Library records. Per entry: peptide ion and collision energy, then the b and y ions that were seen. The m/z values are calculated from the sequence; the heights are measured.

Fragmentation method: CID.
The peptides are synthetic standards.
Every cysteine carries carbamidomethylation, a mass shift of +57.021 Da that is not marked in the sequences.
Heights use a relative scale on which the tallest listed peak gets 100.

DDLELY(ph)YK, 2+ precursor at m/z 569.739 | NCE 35
BEGIN PEAKS
pico 231.061 intens. 9 b2
pico 310.176 intens. 19 y2
pico 344.145 intens. 26 b3
pico 398.170 intens. 1 y5^2
pico 454.712 intens. 52 y6^2
pico 473.188 intens. 46 b4
pico 512.225 intens. 7 y7^2
pico 553.206 intens. 73 y3
pico 586.272 intens. 19 b5
pico 666.290 intens. 100 y4
pico 795.332 intens. 58 y5
pico 829.302 intens. 14 b6
pico 908.417 intens. 28 y6
pico 992.365 intens. 7 b7
END PEAKS

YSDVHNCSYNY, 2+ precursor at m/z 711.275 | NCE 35
BEGIN PEAKS
pico 251.103 intens. 4 b2
pico 296.124 intens. 32 y2
pico 366.130 intens. 7 b3
pico 438.669 intens. 2 b7^2
pico 459.187 intens. 14 y3
pico 465.198 intens. 4 b4
pico 482.185 intens. 3 b8^2
pico 528.714 intens. 2 y8^2
pico 546.219 intens. 9 y4
pico 563.717 intens. 9 b9^2
pico 586.227 intens. 1 y9^2
pico 602.257 intens. 16 b5
pico 620.738 intens. 100 b10^2
pico 629.743 intens. 9 y10^2
pico 820.293 intens. 10 y6
pico 876.331 intens. 21 b7
pico 957.352 intens. 13 y7
pico 963.362 intens. 28 b8
pico 1056.420 intens. 3 y8
pico 1126.426 intens. 76 b9
pico 1171.447 intens. 9 y9
pico 1240.469 intens. 9 b10
pico 1258.479 intens. 3 y10
END PEAKS

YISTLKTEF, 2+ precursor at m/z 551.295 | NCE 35
BEGIN PEAKS
pico 166.086 intens. 7 y1
pico 277.155 intens. 30 b2
pico 364.187 intens. 4 b3
pico 396.177 intens. 2 y3
pico 404.234 intens. 2 b7^2
pico 465.234 intens. 2 b4
pico 468.755 intens. 11 b8^2
pico 469.763 intens. 5 y8^2
pico 524.271 intens. 12 y4
pico 578.318 intens. 4 b5
pico 637.356 intens. 7 y5
pico 706.413 intens. 1 b6
pico 738.403 intens. 8 y6
pico 807.461 intens. 6 b7
pico 825.435 intens. 100 y7
pico 936.504 intens. 24 b8
pico 938.519 intens. 1 y8
END PEAKS

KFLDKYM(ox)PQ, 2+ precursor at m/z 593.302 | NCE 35
BEGIN PEAKS
pico 244.129 intens. 91 y2
pico 252.644 intens. 6 b4^2
pico 276.171 intens. 15 b2
pico 389.255 intens. 15 b3
pico 391.165 intens. 12 y3
pico 455.721 intens. 3 y7^2
pico 504.282 intens. 33 b4
pico 520.268 intens. 15 b8^2
pico 529.255 intens. 21 y8^2
pico 554.228 intens. 9 y4
pico 632.377 intens. 15 b5
pico 682.323 intens. 27 y5
pico 795.440 intens. 12 b6
pico 797.350 intens. 36 y6
pico 910.434 intens. 76 y7
pico 942.475 intens. 85 b7
pico 1039.528 intens. 3 b8
pico 1057.502 intens. 100 y8
END PEAKS

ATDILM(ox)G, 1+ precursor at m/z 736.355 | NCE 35
BEGIN PEAKS
pico 223.075 intens. 4 y2
pico 288.119 intens. 4 b3
pico 336.159 intens. 43 y3
pico 401.203 intens. 20 b4
pico 449.243 intens. 6 y4
pico 514.287 intens. 70 b5
pico 564.270 intens. 11 y5
pico 661.323 intens. 100 b6
pico 665.317 intens. 2 y6
END PEAKS

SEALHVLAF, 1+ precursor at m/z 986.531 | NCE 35
BEGIN PEAKS
pico 350.207 intens. 2 y3
pico 538.262 intens. 12 b5
pico 586.335 intens. 6 y5
pico 637.330 intens. 58 b6
pico 699.419 intens. 2 y6
pico 750.414 intens. 52 b7
pico 770.456 intens. 3 y7
pico 821.452 intens. 100 b8
END PEAKS

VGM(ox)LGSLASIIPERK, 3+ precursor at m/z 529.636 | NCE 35
BEGIN PEAKS
pico 157.097 intens. 1 b2
pico 265.158 intens. 4 y4^2
pico 303.214 intens. 7 y2
pico 304.133 intens. 13 b3
pico 321.700 intens. 2 y5^2
pico 378.242 intens. 1 y6^2
pico 417.217 intens. 10 b4
pico 421.758 intens. 4 y7^2
pico 432.257 intens. 2 y3
pico 457.277 intens. 6 y8^2
pico 474.238 intens. 2 b5
pico 513.819 intens. 5 y9^2
pico 557.335 intens. 12 y10^2
pico 561.270 intens. 2 b6
pico 585.846 intens. 100 y11^2
pico 642.393 intens. 58 y5
pico 674.354 intens. 29 b7
pico 715.905 intens. 38 y13^2
pico 720.898 intens. 2 b14^2
pico 744.416 intens. 68 y14^2
pico 745.391 intens. 16 b8
pico 755.477 intens. 3 y6
pico 832.423 intens. 2 b9
pico 842.509 intens. 2 y7
pico 913.547 intens. 1 y8
pico 945.507 intens. 3 b10
END PEAKS

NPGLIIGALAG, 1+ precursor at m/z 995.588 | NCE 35
BEGIN PEAKS
pico 382.208 intens. 1 b4
pico 495.293 intens. 5 b5
pico 501.303 intens. 2 y6
pico 608.377 intens. 8 b6
pico 614.387 intens. 1 y7
pico 665.398 intens. 4 b7
pico 736.435 intens. 26 b8
pico 849.519 intens. 66 b9
pico 881.545 intens. 4 y10
pico 920.556 intens. 100 b10
END PEAKS

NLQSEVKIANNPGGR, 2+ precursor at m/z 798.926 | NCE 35
BEGIN PEAKS
pico 289.162 intens. 1 y3
pico 356.193 intens. 7 b3
pico 386.215 intens. 23 y4
pico 443.225 intens. 3 b4
pico 463.762 intens. 2 y9^2
pico 500.258 intens. 12 y5
pico 513.296 intens. 3 y10^2
pico 572.267 intens. 7 b5
pico 577.817 intens. 1 y11^2
pico 606.323 intens. 1 b11^2
pico 614.300 intens. 24 y6
pico 621.333 intens. 9 y12^2
pico 654.849 intens. 3 b12^2
pico 671.336 intens. 12 b6
pico 685.338 intens. 100 y7
pico 741.905 intens. 11 y14^2
pico 912.515 intens. 35 b8
pico 926.517 intens. 60 y9
pico 983.552 intens. 11 b9
pico 1025.585 intens. 36 y10
pico 1097.595 intens. 5 b10
pico 1154.628 intens. 10 y11
pico 1211.638 intens. 12 b11
pico 1241.660 intens. 27 y12
pico 1308.691 intens. 1 b12
pico 1369.718 intens. 6 y13
pico 1422.734 intens. 1 b14
END PEAKS

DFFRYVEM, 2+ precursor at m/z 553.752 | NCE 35
BEGIN PEAKS
pico 263.103 intens. 9 b2
pico 279.101 intens. 23 y2
pico 365.171 intens. 2 b5^2
pico 378.169 intens. 3 y3
pico 410.171 intens. 3 b3
pico 414.706 intens. 6 b6^2
pico 479.227 intens. 45 b7^2
pico 496.239 intens. 1 y7^2
pico 541.233 intens. 6 y4
pico 566.272 intens. 7 b4
pico 697.334 intens. 7 y5
pico 729.336 intens. 6 b5
pico 828.404 intens. 100 b6
pico 844.402 intens. 25 y6
pico 957.446 intens. 84 b7
END PEAKS

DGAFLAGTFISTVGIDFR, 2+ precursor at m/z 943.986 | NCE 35
BEGIN PEAKS
pico 322.187 intens. 30 y2
pico 391.161 intens. 6 b4
pico 437.214 intens. 35 y3
pico 504.245 intens. 12 b5
pico 550.298 intens. 16 y4
pico 575.282 intens. 17 b6
pico 577.814 intens. 3 y10^2
pico 607.320 intens. 97 y5
pico 628.338 intens. 2 y11^2
pico 632.304 intens. 8 b7
pico 656.848 intens. 3 y12^2
pico 692.367 intens. 2 y13^2
pico 706.388 intens. 37 y6
pico 733.352 intens. 12 b8
pico 748.909 intens. 5 y14^2
pico 807.436 intens. 42 y7
pico 822.443 intens. 11 y15^2
pico 857.962 intens. 24 y16^2
pico 880.420 intens. 25 b9
pico 886.473 intens. 3 y17^2
pico 894.468 intens. 100 y8
pico 993.504 intens. 40 b10
pico 1007.552 intens. 65 y9
pico 1080.536 intens. 18 b11
pico 1154.620 intens. 45 y10
pico 1181.584 intens. 8 b12
pico 1255.668 intens. 19 y11
pico 1280.652 intens. 16 b13
pico 1312.690 intens. 70 y12
pico 1337.674 intens. 22 b14
pico 1383.727 intens. 42 y13
pico 1450.758 intens. 29 b15
pico 1496.811 intens. 9 y14
pico 1565.785 intens. 12 b16
pico 1643.879 intens. 4 y15
pico 1712.853 intens. 4 b17
END PEAKS